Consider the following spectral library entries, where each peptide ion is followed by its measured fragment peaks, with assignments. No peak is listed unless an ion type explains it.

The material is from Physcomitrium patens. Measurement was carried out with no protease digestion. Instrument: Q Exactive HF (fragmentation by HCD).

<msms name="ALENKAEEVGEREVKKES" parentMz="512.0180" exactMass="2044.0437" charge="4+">
<productMz>157.134 185.129 217.082 363.188 494.259 531.283 539.953 577.967 580.818 620.981 645.339 658.676 709.860 745.380 809.425 809.926 866.446 885.430</productMz>
<intensity>0.93 0.29 0.11 0.09 0.09 0.23 0.14 0.49 0.22 1.00 0.17 0.55 0.22 0.46 0.09 0.11 0.06 0.05</intensity>
<label>"a2" "b2" "y2-H2O" "y3" "y8-NH3^2" "y9^2" "y14^3" "y15^3" "y10^2" "y16^3" "y11^2" "y17^3" "y12^2" "y13^2" "y14^2" "y14^2+i" "y15^2" "b8"</label>
</msms>
Probability: 99%

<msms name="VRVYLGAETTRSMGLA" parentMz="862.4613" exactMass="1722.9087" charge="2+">
<productMz>239.150 256.177 338.219 501.283 518.310 614.367 623.849 631.394 658.851 659.354 752.883 759.453 761.397 809.428 817.938 836.430 853.457 853.956 888.494 965.472 989.545 1036.504 1093.531 1206.612 1369.676 1447.738 1468.745 1504.755</productMz>
<intensity>0.77 0.45 0.46 0.15 0.12 0.12 0.49 0.21 0.18 0.19 0.22 0.14 0.19 0.11 0.64 0.62 0.73 0.93 0.59 0.22 0.13 0.15 1.00 0.52 0.49 0.15 0.74 0.30</intensity>
<label>"b2-NH3" "b2" "b3-NH3" "b4-NH3" "b4" "b5-NH3" "b11^2" "b5" "b12-NH3^2" "b12-NH3^2+i" "b14-NH3^2" "b7" "b14^2" "b15-NH3^2" "b15^2" "y8" "prec-H2O^2" "prec-NH3^2" "b8" "y9" "b9" "y10" "y11" "y12" "y13" "b13-NH3" "y14" "b14-NH3"</label>
</msms>
Probability: 99%

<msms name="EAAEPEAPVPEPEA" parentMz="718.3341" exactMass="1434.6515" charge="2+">
<productMz>197.129 199.108 201.087 227.103 272.124 298.140 316.150 401.166 427.182 453.199 494.262 498.220 524.237 542.246 627.263 698.299 720.356 738.366 894.420 1035.500 1120.513</productMz>
<intensity>0.06 0.10 0.19 0.42 0.10 0.20 1.00 0.06 0.07 0.08 0.20 0.08 0.06 0.34 0.07 0.15 0.13 0.08 0.16 0.10 0.12</intensity>
<label>"internal-PV" "internal-EP-CO" "b2" "internal-EP" "b3" "y3-H2O" "y3" "b4" "y4-H2O" "internal-PEPE" "internal-PEAPV" "b5" "y5-H2O" "y5" "b6" "b7" "y7-H2O" "y7" "b9" "y10" "b11"</label>
</msms>
Probability: 99%

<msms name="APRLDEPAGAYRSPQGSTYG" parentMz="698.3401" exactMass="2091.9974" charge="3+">
<productMz>237.124 239.103 265.119 390.207 425.726 454.236 489.755 553.311 649.337 682.352 692.854 805.408 833.919 850.441 868.430 877.435 918.954 927.959 1115.512</productMz>
<intensity>0.14 0.46 0.09 0.19 0.11 0.10 0.10 0.14 0.22 0.24 0.12 0.40 0.34 0.10 0.27 0.34 1.00 0.89 0.07</intensity>
<label>"internal-TY-CO" "y2" "internal-TY" "b7^2" "b8^2" "b9^2" "b10^2" "b5" "b12^2" "b6" "b13^2" "b15^2" "b16^2" "b8" "b17-H2O^2" "b17^2" "b18-H2O^2" "b18^2" "y10"</label>
</msms>
Probability: 99%